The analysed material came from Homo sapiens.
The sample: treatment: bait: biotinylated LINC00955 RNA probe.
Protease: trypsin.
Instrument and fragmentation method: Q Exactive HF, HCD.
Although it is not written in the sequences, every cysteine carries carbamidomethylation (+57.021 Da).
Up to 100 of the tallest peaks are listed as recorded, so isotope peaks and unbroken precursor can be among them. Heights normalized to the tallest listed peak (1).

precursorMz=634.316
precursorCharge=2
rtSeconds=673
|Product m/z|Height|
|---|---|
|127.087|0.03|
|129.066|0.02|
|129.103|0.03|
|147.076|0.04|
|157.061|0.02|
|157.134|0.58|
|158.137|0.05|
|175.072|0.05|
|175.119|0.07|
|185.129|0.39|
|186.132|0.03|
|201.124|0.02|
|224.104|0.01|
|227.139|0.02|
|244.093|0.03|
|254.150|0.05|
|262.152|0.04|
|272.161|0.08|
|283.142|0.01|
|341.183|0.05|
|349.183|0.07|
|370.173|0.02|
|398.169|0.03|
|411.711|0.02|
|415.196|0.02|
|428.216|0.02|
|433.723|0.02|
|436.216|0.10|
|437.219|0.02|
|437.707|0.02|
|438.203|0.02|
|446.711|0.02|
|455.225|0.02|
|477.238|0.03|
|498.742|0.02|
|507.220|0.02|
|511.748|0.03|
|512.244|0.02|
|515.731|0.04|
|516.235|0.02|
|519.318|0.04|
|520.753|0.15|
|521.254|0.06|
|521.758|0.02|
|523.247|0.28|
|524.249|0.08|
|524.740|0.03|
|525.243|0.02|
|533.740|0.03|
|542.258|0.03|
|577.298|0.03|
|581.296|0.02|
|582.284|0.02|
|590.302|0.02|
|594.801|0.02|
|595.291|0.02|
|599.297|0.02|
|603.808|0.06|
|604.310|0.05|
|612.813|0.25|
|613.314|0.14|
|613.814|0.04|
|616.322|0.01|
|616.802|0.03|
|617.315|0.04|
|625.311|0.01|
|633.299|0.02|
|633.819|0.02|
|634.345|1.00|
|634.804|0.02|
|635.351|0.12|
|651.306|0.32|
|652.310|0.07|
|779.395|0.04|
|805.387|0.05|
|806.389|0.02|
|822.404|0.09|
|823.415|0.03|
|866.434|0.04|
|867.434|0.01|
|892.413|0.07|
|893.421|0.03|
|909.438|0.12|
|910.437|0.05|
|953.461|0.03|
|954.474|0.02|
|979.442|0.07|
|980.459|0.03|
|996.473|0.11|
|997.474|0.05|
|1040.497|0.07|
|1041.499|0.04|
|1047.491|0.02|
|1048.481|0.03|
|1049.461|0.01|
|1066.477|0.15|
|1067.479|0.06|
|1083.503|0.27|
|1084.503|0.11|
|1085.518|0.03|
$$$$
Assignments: int SS-28 = 147.076 | int SS-18 = 157.061 | a_2 = 157.134 | a_2+i = 158.137 | int SS = 175.072 | y_1 = 175.119 | b_2 = 185.129 | b_2+i = 186.132 | int LS = 201.124 | b_3-18 = 254.150 | y_2 = 262.152 | b_3 = 272.161 | b_4-18 = 341.183 | y_3 = 349.183 | y_7(2+) = 411.711 | b_5-18 = 428.216 | y_4 = 436.216 | y_4+i = 437.219 | y_8-17(2+) = 446.711 | y_8(2+) = 455.225 | y_9(2+) = 498.742 | y_5 = 523.247 | y_5+i = 524.249 | y_10-17(2+) = 533.740 | y_10(2+) = 542.258 | precursor-18(2+) = 625.311 | y_6 = 651.306 | y_6+i = 652.310 | y_7-17 = 805.387 | y_7-17+i = 806.389 | y_7 = 822.404 | y_8-17 = 892.413 | y_8-17+i = 893.421 | y_8 = 909.438 | y_8+i = 910.437 | y_9-17 = 979.442 | y_9 = 996.473 | y_9+i = 997.474 | y_10-17 = 1066.477 | y_10-17+i = 1067.479 | y_10 = 1083.503 | y_10+i = 1084.503
Sequence: ALSSSK[Carbamyl]QSSSSR
Conf.: 90%
PTMs: carbamylation on K6 | Formula: C48H86N18O22 | Calculated monoisotopic mass: 1266.6164 Da | Cleavages seen: 10 of 11 | Measured neutral mass: 1266.617 Da | Residues whose order the peaks leave open: A1-L2